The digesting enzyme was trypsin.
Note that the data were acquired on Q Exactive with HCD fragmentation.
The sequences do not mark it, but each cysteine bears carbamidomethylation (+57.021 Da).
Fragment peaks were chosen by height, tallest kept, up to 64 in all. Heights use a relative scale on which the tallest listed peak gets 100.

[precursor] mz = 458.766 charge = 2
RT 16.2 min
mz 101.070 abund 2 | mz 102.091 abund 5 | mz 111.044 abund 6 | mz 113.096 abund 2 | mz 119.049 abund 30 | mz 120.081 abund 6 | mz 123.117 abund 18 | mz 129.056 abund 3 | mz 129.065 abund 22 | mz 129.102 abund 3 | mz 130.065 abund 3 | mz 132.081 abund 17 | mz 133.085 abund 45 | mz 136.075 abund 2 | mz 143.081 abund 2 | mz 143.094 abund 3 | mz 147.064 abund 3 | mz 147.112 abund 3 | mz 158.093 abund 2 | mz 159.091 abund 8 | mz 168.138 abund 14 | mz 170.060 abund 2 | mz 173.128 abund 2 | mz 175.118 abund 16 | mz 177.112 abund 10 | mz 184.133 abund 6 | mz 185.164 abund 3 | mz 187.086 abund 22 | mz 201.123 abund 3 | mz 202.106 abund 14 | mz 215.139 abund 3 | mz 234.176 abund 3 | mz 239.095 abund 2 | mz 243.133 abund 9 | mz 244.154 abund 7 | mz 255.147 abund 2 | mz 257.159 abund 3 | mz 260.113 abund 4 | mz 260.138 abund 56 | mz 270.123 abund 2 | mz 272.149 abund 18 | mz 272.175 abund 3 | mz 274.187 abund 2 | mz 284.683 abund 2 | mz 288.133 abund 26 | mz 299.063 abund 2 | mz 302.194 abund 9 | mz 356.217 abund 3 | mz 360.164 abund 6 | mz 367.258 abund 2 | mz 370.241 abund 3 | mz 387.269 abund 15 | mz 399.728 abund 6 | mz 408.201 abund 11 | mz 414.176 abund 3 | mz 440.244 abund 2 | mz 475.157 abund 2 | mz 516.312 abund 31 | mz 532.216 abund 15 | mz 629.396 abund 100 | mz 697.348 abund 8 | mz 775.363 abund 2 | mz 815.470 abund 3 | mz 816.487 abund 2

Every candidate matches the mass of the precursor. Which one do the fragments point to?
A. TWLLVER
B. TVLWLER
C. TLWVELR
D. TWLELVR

Answer: D (TWLELVR). A count of matched b and y ions gives 5 for A, 3 for B, 4 for C and 7 for D.

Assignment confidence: 99%
Peak assignments:
m/z 158.093: y1-NH3
m/z 159.091: immonium W
m/z 175.118: y1
m/z 215.139: int. LE-CO
m/z 243.133: int. LE
m/z 257.159: y2-NH3
m/z 260.138: a2
m/z 270.123: b2-H2O
m/z 274.187: y2
m/z 288.133: b2
m/z 356.217: int. LEL
m/z 370.241: y3-NH3
m/z 387.269: y3
m/z 399.728: y6-NH3²⁺
m/z 516.312: y4
m/z 629.396: y5
m/z 815.470: y6